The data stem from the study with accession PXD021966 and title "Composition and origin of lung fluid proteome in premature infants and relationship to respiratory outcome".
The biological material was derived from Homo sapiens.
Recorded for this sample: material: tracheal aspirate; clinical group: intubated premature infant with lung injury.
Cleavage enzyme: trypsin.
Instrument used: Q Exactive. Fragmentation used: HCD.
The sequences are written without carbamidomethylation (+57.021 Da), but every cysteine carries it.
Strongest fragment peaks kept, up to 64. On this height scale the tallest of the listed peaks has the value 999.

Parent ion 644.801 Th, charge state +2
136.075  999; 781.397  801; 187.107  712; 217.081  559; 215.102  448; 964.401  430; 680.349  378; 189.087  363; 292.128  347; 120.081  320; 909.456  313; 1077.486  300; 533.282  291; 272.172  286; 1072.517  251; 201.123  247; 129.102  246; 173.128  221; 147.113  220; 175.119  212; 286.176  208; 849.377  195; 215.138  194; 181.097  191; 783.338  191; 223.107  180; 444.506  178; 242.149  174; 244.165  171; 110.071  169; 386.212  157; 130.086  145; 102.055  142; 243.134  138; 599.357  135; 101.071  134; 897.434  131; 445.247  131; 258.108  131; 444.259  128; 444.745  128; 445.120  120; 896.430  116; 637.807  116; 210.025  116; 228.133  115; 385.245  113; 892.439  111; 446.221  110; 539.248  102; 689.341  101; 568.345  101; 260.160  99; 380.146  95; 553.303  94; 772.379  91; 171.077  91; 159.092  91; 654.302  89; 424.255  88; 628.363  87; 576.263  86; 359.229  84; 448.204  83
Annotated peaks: y1 (175.12), y2 (272.17), y3 (386.21), y4 (533.28), y5 (680.35), y6 (781.40), y7 (909.46), y8 (1072.52), b2 (217.08), b3 (380.15), a2 (189.09), Imm-Q (101.07), Imm-E (102.06), Imm-F (120.08), Imm-Y (136.08)
Shortlist:
1. SEYQTFFNPR - 99%
Theoretical neutral mass: 1287.5884 Da | Explained intensity: 39% | Bonds covered: 8 of 9 | Protein: Prothrombin (F2, P00734) | Position in protein: 318-327 | Precursor neutral mass: 1287.587 Da | Peptide ends: one end was not made by the enzyme | Order not shown by the fragments: S1-E2